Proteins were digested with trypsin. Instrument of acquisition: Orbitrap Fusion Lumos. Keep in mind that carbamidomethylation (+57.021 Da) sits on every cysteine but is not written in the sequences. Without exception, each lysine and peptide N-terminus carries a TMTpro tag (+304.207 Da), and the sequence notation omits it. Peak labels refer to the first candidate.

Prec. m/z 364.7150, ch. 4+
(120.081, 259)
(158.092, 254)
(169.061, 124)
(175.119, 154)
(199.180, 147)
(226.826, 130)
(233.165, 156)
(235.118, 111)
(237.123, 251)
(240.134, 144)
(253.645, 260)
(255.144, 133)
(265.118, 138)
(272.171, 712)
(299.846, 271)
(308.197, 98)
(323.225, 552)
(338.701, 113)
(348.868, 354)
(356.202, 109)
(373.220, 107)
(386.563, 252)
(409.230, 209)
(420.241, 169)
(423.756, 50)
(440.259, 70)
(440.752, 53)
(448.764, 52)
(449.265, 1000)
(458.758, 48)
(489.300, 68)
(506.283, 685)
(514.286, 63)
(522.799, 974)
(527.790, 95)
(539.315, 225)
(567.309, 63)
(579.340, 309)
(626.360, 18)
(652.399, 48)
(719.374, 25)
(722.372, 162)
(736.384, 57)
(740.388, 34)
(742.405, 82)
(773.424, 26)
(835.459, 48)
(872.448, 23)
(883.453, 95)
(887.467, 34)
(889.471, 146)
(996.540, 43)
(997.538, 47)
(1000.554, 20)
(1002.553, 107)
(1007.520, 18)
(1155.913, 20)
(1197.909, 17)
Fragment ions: {"y1": 175.119, "y2": 272.171, "y3": 409.230, "y4": 506.283, "y4^2": 253.645, "y6": 740.388, "y1-NH3": 158.092, "y2-NH3": 255.144, "y6-H2O": 722.372, "y7-H2O": 835.459, "imm. F": 120.081}
Ranked matches:
1) NAIIFSPHPR (confidence 0.98)
Mods: only the fixed ones
Calculated monoisotopic mass: 1454.8319 Da
Precursor error: -0.7 ppm
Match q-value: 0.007